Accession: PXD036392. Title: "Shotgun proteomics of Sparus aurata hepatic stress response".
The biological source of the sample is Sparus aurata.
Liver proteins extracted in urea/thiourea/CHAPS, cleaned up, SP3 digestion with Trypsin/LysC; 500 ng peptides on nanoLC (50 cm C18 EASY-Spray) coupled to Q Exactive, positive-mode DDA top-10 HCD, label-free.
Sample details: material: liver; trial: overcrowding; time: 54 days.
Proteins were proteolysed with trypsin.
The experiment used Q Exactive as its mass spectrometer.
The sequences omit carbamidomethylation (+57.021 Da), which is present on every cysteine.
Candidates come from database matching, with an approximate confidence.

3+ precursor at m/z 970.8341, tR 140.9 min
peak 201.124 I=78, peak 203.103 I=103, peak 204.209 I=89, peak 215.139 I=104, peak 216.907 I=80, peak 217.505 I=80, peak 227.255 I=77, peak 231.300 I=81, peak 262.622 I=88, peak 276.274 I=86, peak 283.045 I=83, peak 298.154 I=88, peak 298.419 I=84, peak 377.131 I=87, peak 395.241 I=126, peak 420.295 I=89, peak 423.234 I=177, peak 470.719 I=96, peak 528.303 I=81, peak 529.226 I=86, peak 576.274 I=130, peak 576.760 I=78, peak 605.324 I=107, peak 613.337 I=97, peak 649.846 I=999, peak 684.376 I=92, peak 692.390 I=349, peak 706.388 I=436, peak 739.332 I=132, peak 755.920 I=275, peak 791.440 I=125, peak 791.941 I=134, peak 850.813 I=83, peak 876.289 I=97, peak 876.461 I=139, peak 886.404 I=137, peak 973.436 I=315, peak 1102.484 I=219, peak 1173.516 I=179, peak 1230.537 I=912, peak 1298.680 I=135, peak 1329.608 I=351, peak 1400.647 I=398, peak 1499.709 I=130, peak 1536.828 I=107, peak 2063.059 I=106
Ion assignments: 576.274 (y5), 739.332 (y6 +Y), 886.404 (y7 +F), 973.436 (y8 +S), 1102.484 (y9 +E), 1173.516 (y10 +A), 1230.537 (y11 +G), 1329.608 (y12 +V), 1400.647 (y13 +A), 1499.709 (y14 +V), 215.139 (b2 +TI), 423.234 (b4 +AH), 1298.680 (b12), 649.846 (b12++), 706.388 (b13++ +I), 755.920 (b14++ +V), 791.440 (b15++ +A), 395.241 (a4), 791.941 (b15++ iso1)
Peptide call: TIAHPLLHSVNDIVAVGAESFYATNDR
Probability: 99%
PTMs: none
Calculated mass: 2909.4672 Da
Error: +4.6 ppm
Precursor neutral mass: 2909.480 Da